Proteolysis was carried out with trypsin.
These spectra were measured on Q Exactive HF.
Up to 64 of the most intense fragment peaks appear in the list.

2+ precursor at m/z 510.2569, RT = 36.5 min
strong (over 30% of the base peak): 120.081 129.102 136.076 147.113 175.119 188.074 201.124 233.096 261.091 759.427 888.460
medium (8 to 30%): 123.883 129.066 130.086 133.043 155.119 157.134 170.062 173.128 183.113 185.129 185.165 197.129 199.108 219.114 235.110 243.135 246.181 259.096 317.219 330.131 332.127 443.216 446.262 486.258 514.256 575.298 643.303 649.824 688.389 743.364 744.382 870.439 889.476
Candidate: no peptide assigned
Measured neutral mass: 1018.499 Da